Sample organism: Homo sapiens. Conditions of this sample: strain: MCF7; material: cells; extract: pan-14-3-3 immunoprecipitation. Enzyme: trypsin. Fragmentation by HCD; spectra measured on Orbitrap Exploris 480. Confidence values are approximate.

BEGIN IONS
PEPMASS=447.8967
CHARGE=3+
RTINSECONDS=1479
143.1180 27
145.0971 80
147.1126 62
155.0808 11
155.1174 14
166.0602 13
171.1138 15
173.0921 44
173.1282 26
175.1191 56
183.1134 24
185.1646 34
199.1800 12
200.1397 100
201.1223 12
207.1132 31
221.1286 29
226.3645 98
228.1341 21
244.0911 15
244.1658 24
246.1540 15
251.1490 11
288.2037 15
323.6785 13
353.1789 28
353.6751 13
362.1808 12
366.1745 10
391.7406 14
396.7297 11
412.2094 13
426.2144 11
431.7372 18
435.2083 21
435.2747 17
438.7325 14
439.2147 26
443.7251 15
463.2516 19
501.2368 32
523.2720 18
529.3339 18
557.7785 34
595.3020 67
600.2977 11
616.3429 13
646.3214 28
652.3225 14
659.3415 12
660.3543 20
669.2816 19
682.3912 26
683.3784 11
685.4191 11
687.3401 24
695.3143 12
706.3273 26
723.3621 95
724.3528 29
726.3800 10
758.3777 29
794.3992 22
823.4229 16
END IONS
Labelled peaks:
ion	m/z
y1 +K	147.1126
y5	463.2516
y7 +SH	687.3401
y8 +A	758.3777
y9++ +Q	443.7251
y10++ +D	501.2368
y11++ +L	557.7785
b2 +NL	228.1341
y9-NH3++	435.2083
b4-NH3	439.2147
a2	200.1397
Call: NLLDQASHSAGTK
Confidence in the match: very high
PTMs: none; Theoretical neutral mass: 1340.6684 Da; Error: -0.1 ppm; Matched intensity: 23%; Bond coverage: 7 of 12; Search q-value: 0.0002; Protein match: Transient receptor potential cation channel subfamily M member 4 (TRPM4, Q8TD43); Position in protein: 475-487; Taxon: Homo sapiens; Precursor neutral mass: 1340.668 Da